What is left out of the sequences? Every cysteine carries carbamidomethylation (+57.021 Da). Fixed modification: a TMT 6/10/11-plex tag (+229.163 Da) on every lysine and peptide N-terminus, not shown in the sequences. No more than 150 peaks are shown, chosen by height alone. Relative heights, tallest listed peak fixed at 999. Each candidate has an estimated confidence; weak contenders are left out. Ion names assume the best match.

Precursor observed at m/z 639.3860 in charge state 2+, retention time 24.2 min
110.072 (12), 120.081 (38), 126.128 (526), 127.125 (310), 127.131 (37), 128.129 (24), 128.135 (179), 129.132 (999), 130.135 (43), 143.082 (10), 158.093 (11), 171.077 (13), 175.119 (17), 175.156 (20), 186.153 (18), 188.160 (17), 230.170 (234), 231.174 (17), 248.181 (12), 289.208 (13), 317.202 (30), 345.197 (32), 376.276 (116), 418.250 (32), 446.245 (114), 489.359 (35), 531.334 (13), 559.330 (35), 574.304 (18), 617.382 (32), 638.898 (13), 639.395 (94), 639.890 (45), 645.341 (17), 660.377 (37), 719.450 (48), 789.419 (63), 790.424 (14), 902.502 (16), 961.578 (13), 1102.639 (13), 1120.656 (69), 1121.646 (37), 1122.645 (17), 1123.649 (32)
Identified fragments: y1 +K 376.276, y2 +L 489.359, y4 +TE 719.450, y6 +EI 961.578, b1 +S 317.202, b2 +E 446.245, b3 +I 559.330, b4 +T 660.377, b5 +E 789.419, b6 +L 902.502, a1 289.208, a2 418.250, a3 531.334, whole tag 230.170, tag reporter 126.128, tag reporter 127.125, tag reporter 127.131, tag reporter 128.129, tag reporter 128.135, tag reporter 129.132, tag reporter 130.135, whole tag M+1 231.174, b5 M+1 790.424
Best candidate: SEITELK
Assignment confidence: 0.98
Modifications: only the fixed ones; Formula: C51[13C]8H102N10[15N]2O18; Error: -5.4 ppm; Backbone bonds with an ion: 6 of 6; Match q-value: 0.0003; Observed mass: 1276.757 Da

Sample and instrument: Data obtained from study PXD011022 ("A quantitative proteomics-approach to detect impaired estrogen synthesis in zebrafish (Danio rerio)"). Sample from Danio rerio. Sample details: material: testis; time: 21 days exposure. Digestion of the proteins employed trypsin. Measured on Q Exactive.